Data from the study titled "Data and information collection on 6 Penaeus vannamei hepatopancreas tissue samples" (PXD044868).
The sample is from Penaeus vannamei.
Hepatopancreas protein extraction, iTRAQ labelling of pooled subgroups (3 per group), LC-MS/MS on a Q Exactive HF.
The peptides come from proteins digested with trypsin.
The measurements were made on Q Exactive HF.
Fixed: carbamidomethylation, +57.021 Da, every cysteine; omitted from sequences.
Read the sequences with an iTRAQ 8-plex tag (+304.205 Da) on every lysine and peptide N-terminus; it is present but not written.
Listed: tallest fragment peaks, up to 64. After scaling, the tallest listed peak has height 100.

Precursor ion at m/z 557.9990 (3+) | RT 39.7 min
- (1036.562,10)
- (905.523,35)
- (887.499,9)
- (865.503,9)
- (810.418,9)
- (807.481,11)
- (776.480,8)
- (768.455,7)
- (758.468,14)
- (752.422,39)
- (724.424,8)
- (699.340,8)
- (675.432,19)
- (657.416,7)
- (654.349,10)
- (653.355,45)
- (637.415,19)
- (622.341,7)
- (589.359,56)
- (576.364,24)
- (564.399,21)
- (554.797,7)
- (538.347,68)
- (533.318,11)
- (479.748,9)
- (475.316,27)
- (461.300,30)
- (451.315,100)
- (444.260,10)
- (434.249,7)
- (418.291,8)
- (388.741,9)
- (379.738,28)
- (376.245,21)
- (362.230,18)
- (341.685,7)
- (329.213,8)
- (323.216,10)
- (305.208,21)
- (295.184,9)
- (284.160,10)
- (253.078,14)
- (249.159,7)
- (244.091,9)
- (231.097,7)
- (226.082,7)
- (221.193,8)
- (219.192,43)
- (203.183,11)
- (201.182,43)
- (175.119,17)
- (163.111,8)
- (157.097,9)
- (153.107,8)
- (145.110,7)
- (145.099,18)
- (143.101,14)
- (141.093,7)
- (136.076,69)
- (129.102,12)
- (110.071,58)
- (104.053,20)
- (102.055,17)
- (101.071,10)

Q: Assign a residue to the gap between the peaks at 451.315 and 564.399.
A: gap=113.084; residue=leucine or isoleucine (L/I); residue mass=113.084

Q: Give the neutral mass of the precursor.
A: Subtract 1.00728 from the m/z and multiply the result by 3: 1670.975 Da.

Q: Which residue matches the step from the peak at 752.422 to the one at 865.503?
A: A difference of 113.081 is observed; it matches leucine or isoleucine (L/I), residue mass 113.084.

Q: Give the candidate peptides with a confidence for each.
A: {"GVQYLNEIK": "99%"}

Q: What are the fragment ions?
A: y1+ at 451.315; y2+ at 564.399; y4+ at 807.481; b1+ at 362.230; b2+ at 461.300; b3+ at 589.359; b4+ at 752.422; b5+ at 865.503; y3-H2O+ at 675.432; a4+ at 724.424; immonium Q at 101.071; immonium E at 102.055; immonium Y at 136.076; intact tag at 305.208

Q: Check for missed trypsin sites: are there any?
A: No site was missed.